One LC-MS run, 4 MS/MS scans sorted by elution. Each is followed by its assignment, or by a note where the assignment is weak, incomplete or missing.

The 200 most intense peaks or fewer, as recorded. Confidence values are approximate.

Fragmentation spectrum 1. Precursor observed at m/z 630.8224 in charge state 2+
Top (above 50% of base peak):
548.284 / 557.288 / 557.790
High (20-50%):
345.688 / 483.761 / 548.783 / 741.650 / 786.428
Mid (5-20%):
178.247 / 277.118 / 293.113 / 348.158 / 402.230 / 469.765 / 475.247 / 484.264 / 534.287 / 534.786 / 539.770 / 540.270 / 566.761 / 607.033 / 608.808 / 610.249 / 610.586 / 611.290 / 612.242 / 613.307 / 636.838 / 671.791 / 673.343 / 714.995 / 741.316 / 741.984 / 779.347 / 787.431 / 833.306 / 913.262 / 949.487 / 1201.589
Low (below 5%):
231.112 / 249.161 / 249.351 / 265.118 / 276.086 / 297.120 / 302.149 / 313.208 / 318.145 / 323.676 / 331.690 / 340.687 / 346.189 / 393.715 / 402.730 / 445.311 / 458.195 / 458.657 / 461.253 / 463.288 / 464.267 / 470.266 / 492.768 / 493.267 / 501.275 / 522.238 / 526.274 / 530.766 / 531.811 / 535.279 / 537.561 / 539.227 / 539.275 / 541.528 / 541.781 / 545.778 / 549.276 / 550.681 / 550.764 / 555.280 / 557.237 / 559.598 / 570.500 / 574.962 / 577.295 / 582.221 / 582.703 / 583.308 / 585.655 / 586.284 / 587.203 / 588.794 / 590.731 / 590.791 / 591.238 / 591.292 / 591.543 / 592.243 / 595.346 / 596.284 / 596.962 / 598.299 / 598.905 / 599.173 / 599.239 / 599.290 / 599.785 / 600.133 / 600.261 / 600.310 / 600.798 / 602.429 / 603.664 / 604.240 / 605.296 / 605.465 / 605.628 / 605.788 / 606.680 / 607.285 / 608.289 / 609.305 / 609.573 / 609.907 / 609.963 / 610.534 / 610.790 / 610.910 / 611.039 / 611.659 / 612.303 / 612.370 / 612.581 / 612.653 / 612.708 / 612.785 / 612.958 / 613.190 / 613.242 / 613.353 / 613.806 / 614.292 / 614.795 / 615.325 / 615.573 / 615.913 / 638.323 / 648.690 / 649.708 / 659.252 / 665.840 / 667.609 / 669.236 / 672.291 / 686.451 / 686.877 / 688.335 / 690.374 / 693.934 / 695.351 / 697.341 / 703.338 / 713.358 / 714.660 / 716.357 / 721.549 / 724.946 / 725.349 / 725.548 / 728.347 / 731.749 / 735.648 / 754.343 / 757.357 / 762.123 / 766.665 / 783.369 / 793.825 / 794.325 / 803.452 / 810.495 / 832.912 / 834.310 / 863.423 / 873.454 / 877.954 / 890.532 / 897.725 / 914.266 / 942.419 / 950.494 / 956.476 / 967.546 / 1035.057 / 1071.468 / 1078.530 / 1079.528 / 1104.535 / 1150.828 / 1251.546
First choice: no peptide assigned
Neutral mass: 1259.630 Da

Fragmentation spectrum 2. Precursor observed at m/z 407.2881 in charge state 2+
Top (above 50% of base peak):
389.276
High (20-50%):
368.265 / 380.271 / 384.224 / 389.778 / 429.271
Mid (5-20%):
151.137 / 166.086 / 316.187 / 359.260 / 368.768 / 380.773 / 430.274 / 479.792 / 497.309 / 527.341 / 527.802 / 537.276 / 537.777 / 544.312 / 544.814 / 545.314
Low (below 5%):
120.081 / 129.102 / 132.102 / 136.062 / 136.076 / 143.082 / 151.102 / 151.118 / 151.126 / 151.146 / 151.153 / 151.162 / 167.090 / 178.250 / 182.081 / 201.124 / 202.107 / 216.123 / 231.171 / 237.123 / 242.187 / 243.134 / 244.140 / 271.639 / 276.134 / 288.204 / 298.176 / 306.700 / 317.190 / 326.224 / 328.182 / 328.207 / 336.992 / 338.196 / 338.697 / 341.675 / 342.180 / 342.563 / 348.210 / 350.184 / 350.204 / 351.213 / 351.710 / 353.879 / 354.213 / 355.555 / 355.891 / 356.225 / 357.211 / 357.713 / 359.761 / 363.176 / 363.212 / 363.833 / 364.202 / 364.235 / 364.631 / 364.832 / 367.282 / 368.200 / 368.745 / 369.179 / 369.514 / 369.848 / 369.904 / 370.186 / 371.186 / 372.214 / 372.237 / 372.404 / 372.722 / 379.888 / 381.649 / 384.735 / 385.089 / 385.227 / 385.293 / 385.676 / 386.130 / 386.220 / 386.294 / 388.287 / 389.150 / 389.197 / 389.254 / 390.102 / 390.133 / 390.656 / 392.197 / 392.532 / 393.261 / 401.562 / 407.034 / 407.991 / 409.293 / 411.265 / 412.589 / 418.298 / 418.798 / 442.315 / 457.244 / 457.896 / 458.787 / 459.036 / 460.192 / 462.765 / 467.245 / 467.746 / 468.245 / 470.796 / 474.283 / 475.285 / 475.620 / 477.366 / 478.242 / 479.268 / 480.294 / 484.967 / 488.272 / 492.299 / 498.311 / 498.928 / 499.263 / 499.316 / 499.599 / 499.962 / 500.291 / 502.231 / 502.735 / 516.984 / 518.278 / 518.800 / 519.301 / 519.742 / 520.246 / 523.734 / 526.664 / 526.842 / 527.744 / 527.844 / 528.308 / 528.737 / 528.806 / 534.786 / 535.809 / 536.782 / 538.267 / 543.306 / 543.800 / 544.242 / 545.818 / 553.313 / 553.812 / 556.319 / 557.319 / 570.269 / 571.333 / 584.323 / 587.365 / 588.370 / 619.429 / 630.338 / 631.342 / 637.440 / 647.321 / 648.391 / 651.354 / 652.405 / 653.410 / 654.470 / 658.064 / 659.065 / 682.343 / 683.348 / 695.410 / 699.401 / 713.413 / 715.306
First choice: none found
Neutral mass: 812.562 Da

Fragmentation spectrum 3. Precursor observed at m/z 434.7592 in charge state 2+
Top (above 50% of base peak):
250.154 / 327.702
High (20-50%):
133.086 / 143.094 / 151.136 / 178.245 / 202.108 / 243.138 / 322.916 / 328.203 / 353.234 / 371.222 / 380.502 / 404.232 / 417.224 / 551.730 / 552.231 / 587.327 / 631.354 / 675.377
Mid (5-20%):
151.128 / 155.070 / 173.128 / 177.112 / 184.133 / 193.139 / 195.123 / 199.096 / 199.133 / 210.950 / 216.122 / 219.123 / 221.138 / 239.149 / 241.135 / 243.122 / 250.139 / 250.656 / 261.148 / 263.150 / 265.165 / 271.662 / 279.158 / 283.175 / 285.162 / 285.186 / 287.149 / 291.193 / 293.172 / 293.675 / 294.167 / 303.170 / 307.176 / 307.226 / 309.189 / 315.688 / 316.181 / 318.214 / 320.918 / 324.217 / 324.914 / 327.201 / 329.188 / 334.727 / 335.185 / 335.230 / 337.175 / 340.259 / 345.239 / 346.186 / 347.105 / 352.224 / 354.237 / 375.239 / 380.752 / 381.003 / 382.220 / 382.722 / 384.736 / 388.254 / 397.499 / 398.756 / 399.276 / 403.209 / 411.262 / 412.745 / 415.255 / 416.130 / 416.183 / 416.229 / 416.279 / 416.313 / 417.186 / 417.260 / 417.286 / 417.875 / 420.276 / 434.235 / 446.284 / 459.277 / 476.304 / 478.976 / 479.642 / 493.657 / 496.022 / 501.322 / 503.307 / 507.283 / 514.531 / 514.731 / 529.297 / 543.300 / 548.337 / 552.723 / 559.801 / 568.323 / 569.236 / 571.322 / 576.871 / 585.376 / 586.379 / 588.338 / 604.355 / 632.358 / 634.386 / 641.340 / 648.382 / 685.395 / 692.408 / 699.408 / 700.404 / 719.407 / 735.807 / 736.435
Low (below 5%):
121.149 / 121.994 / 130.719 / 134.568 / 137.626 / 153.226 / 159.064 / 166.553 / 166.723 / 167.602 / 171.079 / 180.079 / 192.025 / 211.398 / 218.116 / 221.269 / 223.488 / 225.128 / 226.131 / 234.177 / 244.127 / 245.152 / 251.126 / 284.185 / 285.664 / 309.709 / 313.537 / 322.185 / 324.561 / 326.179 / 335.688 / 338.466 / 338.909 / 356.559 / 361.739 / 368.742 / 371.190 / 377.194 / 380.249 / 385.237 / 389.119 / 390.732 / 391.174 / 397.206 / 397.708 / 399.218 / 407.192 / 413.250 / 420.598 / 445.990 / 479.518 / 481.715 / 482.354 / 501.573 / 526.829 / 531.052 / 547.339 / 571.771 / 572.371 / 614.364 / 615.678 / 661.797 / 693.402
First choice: unidentified
Neutral mass: 867.504 Da

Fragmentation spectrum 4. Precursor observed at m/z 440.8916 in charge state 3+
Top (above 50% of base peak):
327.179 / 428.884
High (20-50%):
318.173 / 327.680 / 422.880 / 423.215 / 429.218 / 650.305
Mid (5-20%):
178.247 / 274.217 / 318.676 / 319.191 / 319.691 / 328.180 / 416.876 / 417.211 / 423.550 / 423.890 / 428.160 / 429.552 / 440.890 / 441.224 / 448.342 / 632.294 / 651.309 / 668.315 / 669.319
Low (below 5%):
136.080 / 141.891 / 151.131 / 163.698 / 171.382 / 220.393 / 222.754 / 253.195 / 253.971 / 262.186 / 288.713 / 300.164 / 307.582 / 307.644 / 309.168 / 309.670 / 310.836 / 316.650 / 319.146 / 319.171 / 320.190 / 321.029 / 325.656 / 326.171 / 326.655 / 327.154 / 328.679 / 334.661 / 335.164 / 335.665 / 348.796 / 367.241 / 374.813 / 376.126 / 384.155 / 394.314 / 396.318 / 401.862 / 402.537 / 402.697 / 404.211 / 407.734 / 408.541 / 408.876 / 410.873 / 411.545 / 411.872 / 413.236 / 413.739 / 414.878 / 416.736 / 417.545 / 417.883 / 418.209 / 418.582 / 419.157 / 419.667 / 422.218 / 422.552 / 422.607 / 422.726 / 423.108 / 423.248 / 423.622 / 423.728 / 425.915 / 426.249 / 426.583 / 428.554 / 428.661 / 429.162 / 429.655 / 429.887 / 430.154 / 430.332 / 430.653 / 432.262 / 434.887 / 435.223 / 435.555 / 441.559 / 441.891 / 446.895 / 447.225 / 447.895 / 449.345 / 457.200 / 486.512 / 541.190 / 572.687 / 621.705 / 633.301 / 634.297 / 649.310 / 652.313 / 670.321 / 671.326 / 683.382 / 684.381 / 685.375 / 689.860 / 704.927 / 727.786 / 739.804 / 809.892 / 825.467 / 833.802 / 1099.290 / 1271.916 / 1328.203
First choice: no reliable match
Neutral mass: 1319.653 Da

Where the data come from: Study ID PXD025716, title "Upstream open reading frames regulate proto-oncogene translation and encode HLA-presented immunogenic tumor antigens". The biological source of the sample is Homo sapiens. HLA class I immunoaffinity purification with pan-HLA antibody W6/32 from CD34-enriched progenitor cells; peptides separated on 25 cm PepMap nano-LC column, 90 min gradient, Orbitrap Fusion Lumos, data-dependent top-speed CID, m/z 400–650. Conditions of this sample: material: CD34-enriched hematopoietic progenitor cells from mobilized blood; clinical group: benign (no hematological malignancy); extract: HLA class I peptides (W6/32 immunoaffinity); method: nano-LC-MS/MS, Orbitrap Fusion Lumos, CID, positive. Enzyme: none (no digestion step). Fragmentation by CID.